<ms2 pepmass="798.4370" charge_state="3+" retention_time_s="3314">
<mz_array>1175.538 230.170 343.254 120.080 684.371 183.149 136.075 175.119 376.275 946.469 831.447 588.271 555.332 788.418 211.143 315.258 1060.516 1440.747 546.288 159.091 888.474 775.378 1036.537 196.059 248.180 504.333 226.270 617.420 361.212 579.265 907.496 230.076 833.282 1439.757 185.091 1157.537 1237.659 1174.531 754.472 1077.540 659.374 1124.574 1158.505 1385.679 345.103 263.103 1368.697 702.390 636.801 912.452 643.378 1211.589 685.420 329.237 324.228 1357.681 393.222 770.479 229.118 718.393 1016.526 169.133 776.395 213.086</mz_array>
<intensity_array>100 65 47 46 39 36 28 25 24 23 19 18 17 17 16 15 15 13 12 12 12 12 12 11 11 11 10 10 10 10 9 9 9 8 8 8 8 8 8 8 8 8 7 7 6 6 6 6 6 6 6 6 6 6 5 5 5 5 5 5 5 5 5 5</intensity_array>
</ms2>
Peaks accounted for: 376.275 -> y1 +K[TMT6plex]; 504.333 -> y2 +Q; 617.420 -> y3 +L; 754.472 -> y4 +H; 329.237 -> b1 +[TMT6plex]-V; 775.378 -> b5; 888.474 -> b6 +I; 136.075 -> Y immonium; 159.091 -> W immonium; 230.170 -> cleaved tag
Interpretation: [TMT6plex]-VEGMEIYSTTLWHLQK[TMT6plex] (confidence 90%)
Modified residues: a TMT 6/10/11-plex tag on the N-terminus and a TMT 6/10/11-plex tag on K16 | Chemical formula: C104[13C]8H175N23[15N]2O30S | Calculated monoisotopic mass: 2392.2866 Da | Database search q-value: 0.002 | Source protein: Cell division cycle protein 27 homolog (CDC27, P30260) | Protein positions: 533-548 | Organism: Homo sapiens | Precursor neutral mass: 2392.289 Da | Order not fixed by the main ion series: E2-E5, Y7-W12

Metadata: The sample comes from Homo sapiens. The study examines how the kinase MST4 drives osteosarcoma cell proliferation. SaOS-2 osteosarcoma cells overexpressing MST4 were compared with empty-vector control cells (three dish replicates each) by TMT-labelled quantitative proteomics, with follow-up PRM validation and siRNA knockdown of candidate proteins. The sample: strain: SaOS-2; material: osteosarcoma cells; tmt mix: MST4 overexpression and empty vector control, three replicates each. Peptides were generated by digestion with trypsin. Fragment spectra were generated by HCD and measured on Orbitrap Fusion.